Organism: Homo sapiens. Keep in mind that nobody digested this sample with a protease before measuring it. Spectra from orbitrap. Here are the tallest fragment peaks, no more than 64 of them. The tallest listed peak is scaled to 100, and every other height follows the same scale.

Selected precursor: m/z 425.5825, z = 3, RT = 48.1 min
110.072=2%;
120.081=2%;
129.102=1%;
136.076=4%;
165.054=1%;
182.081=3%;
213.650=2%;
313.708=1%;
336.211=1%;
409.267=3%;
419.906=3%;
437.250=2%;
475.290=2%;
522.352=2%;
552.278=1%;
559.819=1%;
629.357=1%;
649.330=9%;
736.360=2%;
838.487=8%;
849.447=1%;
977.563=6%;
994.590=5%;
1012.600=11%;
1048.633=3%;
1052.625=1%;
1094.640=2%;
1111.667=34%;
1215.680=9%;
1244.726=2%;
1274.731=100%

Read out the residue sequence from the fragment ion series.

Precursor neutral mass is 1273.726 Da (m/z 425.5825, charge state 3+).

The y ions, taken from the C-terminus, build up from water plus a proton (19.018):
y1 182.081: +163.063 = Y
y3 437.250: +255.169 = a gap, perhaps R + V
y4 552.278: +115.028 = D
y5 649.330: +97.052 = P
y6 736.360: +87.030 = S
y7 849.447: +113.087 = L/I
From the final y ion to the full peptide (MH+): 425.29 = a gap that this step does not resolve

Stepping through the b ions from the N-terminus, beginning from a proton (1.007):
b? 838.487: +837.480 = a gap that this step does not resolve
b? 994.590: +156.103 = R
Step from the last b ion to MH+ less water: 262.13 = a gap, perhaps V + Y

The complement of y 182.081 lies 99.07 from b 994.590: V

Reading, N- to C-terminus: [425.29 Da]LSPDRVY (unresolved stretches are given as masses). L = Leu or Ile.

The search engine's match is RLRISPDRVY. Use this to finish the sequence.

RLR weighs 425.286, for the gap of 425.29.
Whole peptide: calculated 1273.726 Da, measured 1273.726.

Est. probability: 99%
Marked peaks: {"y1": 182.081, "y3": 437.250, "y4": 552.278, "y5": 649.330, "y6": 736.360, "y7": 849.447, "y9^2+": 559.819, "b3^2+": 213.650, "b5^2+": 313.708, "b7": 838.487, "b8": 994.590, "b3-NH3": 409.267, "b4-NH3": 522.352, "b8-NH3": 977.563, "p-NH3^3+": 419.906, "p": 1274.731, "immonium Y": 136.076}